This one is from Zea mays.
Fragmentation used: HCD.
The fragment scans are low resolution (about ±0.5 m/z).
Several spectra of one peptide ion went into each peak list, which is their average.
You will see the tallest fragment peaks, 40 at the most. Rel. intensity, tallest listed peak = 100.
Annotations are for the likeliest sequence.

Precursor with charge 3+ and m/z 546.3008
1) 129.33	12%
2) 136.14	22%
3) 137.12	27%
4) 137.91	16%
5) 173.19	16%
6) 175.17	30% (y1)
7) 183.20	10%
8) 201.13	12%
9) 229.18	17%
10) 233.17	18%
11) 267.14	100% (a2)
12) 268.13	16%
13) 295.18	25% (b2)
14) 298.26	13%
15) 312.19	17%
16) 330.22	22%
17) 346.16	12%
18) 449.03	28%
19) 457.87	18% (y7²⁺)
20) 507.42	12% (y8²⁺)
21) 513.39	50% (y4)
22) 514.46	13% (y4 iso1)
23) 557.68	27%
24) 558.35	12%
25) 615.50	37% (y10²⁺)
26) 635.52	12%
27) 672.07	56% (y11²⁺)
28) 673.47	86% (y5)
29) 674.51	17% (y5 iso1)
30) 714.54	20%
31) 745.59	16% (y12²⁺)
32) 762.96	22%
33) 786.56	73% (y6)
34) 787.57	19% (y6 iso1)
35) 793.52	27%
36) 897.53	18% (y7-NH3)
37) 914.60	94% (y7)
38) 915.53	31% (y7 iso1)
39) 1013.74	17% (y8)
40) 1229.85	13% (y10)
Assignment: FFLDTVQIC[Carbamidomethyl]PLKR
Match confidence: secure
Chemical formula: C76H121N19O19S | Matched intensity: 66%